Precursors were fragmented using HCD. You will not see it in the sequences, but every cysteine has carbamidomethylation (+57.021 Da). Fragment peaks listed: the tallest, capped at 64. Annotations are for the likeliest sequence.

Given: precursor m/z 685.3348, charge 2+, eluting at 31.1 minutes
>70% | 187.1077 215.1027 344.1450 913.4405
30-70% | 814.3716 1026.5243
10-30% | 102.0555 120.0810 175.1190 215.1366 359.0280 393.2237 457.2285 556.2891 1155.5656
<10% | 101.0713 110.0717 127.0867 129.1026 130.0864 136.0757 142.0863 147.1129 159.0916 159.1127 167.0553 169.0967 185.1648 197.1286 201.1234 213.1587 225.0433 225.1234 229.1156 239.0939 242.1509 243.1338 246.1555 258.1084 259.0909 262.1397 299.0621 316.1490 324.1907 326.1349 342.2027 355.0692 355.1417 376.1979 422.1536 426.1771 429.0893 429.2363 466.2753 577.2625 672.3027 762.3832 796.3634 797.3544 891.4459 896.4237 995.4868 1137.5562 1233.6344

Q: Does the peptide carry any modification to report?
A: The answer is no.

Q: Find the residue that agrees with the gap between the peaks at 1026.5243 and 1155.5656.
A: The residue matching the gap of 129.0413 is glutamate (E), residue mass 129.0426.

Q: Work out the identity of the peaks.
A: 175.1190 [y1], 246.1555 [y2], 393.2237 [y3], 913.4405 [y7], 1026.5243 [y8], 1155.5656 [y9], 215.1027 [b2], 344.1450 [b3], 457.2285 [b4], 376.1979 [y3-NH3], 1137.5562 [y9-H2O], 326.1349 [b3-H2O], 796.3634 [b7-H2O], 187.1077 [a2], 316.1490 [a3], 429.2363 [a4], 185.1648 [IV-CO internal], 201.1234 [VE-CO internal], 213.1587 [IV internal], 215.1366 [EI-CO internal], 225.1234 [EI-H2O internal], 229.1156 [VE internal], 243.1338 [EI internal], 259.0909 [EE internal], 324.1907 [VEI-H2O internal], 342.2027 [VEI internal], 422.1536 [EEY internal], 102.0555 [immonium E], 120.0810 [immonium F], 136.0757 [immonium Y]

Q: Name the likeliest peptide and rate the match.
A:
#1 DVEIVEEYFAR	99%

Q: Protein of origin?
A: E3 ubiquitin-protein ligase UBR4 (UBR4, Q5T4S7), residues 1086 to 1096.

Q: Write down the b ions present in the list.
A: b2, b3 and b4.

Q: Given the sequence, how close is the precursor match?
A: Since the calculated m/z is 685.3353, the error works out to -0.8 ppm.

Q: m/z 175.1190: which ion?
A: Peak m/z 175.1190 -> y1: the last residue (R), charge 1+.